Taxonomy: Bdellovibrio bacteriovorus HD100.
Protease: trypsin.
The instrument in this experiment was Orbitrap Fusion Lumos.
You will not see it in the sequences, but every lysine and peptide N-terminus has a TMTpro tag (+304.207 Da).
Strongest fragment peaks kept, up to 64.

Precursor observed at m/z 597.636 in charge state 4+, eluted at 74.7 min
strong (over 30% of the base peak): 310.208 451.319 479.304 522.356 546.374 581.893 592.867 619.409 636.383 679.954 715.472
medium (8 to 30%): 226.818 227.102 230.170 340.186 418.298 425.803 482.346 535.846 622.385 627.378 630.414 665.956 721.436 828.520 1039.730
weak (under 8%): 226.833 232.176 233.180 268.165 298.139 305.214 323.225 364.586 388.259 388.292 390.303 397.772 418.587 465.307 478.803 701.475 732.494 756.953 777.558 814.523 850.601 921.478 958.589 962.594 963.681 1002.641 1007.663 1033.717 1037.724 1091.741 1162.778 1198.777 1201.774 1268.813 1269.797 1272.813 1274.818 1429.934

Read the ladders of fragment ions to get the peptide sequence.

Converting the precursor at m/z 597.636 (4+) to neutral mass gives 2386.515 Da.

We read the y series from the C-terminus, starting from water plus a proton (19.018):
y1 451.319: +432.301 = K(+304.21)
y2 522.356: +71.037 = A
y3 619.409: +97.053 = P
y4 732.494: +113.085 = L/I
y6 958.589: +226.095 = a gap (could be E + P, in either order)
From: last y ion; to: whole peptide (MH+); difference: 1428.93 = residues left unassigned

b-ion series, N-terminus onward, starting at 1.007 (a proton):
b1 418.298: +417.291 = L/I with the terminal +304.21
b2 850.601: +432.303 = K(+304.21)
b3 963.681: +113.080 = L/I
b4 1091.741: +128.060 = Q
b5 1162.778: +71.037 = A
b? 1429.934: +267.156 = residues left unassigned

Partial sequence: LKLQA{267.156}{226.095}LPAK. L is written for L/I.

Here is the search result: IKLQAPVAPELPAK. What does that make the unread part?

PVA accounts for the 267.156 gap (calc. 267.158).
PE accounts for the 226.095 gap (calc. 226.095).
Its calculated mass is 2386.513 Da, and the precursor gives 2386.515.

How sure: confident
Annotated peaks:
- b5 2+, 581.893
- y3, 619.409
- b8 2+, 715.472
- y1, 451.319
- y2, 522.356
- b7 2+, 679.954
- b4 2+, 546.374
- y3 2+, 310.208
- PE internal, 227.102
- b10 2+, 828.520
- b2 2+, 425.803
- b1, 418.298
- b3 2+, 482.346
- b6 2+, 630.414
- PEL internal, 340.186
- tag ion, 305.214
- b5, 1162.778
- APV internal, 268.165
- APE internal, 298.139
- y4, 732.494
- b4, 1091.741
- a1, 390.303
- y6, 958.589
- b3, 963.681
- b2, 850.601
- b8, 1429.934